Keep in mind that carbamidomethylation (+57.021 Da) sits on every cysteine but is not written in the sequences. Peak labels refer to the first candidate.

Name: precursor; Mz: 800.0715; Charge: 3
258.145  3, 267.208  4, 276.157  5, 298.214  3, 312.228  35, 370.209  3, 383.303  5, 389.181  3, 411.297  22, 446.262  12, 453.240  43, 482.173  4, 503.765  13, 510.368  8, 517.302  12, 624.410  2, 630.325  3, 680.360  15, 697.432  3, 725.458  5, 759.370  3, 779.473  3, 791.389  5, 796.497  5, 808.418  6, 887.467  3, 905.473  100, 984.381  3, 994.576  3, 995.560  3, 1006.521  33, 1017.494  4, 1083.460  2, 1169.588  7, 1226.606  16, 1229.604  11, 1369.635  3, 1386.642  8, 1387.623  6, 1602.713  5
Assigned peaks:
y8: 905.473
y8²⁺: 453.240
b3: 312.228
y9: 1006.521
b4: 411.297
y11: 1226.606
y6: 680.360
y9²⁺: 503.765
y5: 517.302
y4: 446.262
b5: 510.368
y12: 1386.642
y10: 1169.588
y7: 808.418
y7-NH3: 791.389
y14: 1602.713
a4: 383.303
y2: 276.157
b8: 796.497
b7: 725.458
internal CGYT: 482.173
internal PQY: 389.181
b8-NH3: 779.473
internal PQYAGL: 630.325
y2-H2O: 258.145
y8-H2O: 887.467
b6: 624.410
Putative peptide: VVLVVNTASECGYTPQYAGLEK
ID confidence: high
Calculated monoisotopic mass: 2397.1886 Da; Precursor mass error: +1.7 ppm; Share of listed intensity explained: 88%; Bonds covered: 16 of 21; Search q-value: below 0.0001; Neutral mass: 2397.193 Da; Residues the ladder does not order: V1-L3, S9-E10, G19-L20, E21-K22

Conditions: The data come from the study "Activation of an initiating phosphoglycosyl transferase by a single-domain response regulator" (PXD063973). This one is from Myxococcus xanthus DK 1622. Sample details: strain: DK1622 background; material: cells. The enzyme used for digestion was trypsin. The instrument in this experiment was Orbitrap Exploris 480; ions were fragmented by HCD.